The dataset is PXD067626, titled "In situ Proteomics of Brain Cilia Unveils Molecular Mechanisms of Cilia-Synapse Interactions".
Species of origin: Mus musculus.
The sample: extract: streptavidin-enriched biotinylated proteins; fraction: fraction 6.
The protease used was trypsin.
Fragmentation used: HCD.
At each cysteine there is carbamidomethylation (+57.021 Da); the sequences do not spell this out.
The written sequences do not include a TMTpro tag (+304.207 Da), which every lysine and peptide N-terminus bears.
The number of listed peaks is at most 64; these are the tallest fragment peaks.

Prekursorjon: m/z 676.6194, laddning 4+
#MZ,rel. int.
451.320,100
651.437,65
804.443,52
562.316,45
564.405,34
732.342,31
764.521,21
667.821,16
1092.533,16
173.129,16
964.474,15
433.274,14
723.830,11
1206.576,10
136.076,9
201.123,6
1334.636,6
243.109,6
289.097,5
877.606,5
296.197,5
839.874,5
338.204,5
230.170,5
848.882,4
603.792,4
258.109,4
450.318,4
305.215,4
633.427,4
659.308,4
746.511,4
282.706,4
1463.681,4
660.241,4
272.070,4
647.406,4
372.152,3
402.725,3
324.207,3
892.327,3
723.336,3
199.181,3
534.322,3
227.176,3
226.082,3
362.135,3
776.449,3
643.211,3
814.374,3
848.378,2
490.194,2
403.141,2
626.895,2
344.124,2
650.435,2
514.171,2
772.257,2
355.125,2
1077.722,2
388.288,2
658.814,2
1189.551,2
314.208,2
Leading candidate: QEIECQNQEYSLLLSIK
Confidence in the match: 99%
Other contenders: none
Chemical formula: C106[13C]14H197N25[15N]4O38S
Precursor error: +1.4 ppm
Share of listed intensity explained: 77%
Bonds covered: 14 of 16
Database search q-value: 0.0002
Protein: Keratin, type I cytoskeletal 9 (KRT9, P35527)
Location: 428-444
Taxon: Homo sapiens
Order not shown by the fragments: I3-E4, S11-L12
Peak assignments:
136.076  Imm-Y
173.129  int(SL-CO)
199.181  int(LL-CO)
201.123  int(SL)
227.176  int(LL)
243.109  int(QN)
258.109  int(QE)
282.706  y2^2+
289.097  int(CQ)
296.197  int(SLL-H2O)
305.215  whole tag
314.208  int(SLL)
372.152  int(NQE)
403.141  int(CQN)
433.274  b1
451.320  y1
534.322  a2
562.316  b2
564.405  y2
633.427  y3-H2O
647.406  a3
651.437  y3
746.511  y4-H2O
764.521  y4
776.449  a4
804.443  b4
877.606  y5
964.474  b5
1077.722  y7
1092.533  b6
1189.551  b7-NH3
1206.576  b7
1334.636  b8
1463.681  b9